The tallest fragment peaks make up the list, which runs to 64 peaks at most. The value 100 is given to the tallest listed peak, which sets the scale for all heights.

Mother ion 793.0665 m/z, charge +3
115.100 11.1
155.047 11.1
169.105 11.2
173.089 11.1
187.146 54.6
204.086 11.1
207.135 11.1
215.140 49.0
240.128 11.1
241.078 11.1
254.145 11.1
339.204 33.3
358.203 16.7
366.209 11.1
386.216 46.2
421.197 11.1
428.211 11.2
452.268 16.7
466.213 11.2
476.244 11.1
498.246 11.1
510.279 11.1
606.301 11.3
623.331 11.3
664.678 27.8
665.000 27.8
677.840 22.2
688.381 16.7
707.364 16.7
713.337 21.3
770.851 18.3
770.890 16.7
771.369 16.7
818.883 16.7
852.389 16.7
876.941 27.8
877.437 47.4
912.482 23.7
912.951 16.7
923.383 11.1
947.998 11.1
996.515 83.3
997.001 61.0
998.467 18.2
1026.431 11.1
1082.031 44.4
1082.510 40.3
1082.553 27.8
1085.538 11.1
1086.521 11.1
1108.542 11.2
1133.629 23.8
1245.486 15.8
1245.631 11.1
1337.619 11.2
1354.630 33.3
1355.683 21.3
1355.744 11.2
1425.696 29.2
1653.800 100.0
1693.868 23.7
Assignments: 998.467 = y8 | 1354.630 = y12 | 677.840 = y12(2+) | 1425.696 = y13 +A | 713.337 = y13(2+) | 770.851 = y14(2+) +D | 1653.800 = y15 +I | 876.941 = y16(2+) +V | 996.515 = y19(2+) +PAA | 1082.031 = y21(2+) +GN | 215.140 = b2 +TL | 1337.619 = y12-NH3 | 818.883 = y15-NH3(2+) | 707.364 = b8-NH3 | 187.146 = a2 | 339.204 = internal PAAV | 877.437 = y16(2+)+i
Best candidate: TLGNPAAVIDAPTASNHELQMAR
How sure: 90%
PTMs: none; Monoisotopic mass: 2376.1856 Da; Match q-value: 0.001; Source protein: Zinc finger RING-H2-type domain-containing protein (T265_00626, A0A075A5D8); Protein's organism: Opisthorchis viverrini; Neutral mass: 2376.178 Da

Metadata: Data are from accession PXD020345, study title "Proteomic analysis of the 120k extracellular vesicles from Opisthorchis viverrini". Sample organism: Opisthorchis viverrini. Conditions of this sample: material: 120k extracellular vesicles from adult worm excretory/secretory products; medium: RPMI 1640 with 1% glucose; extract: surface peptides (trypsin shaving). Proteolytic enzyme: trypsin. The spectra were recorded on TripleTOF 6600.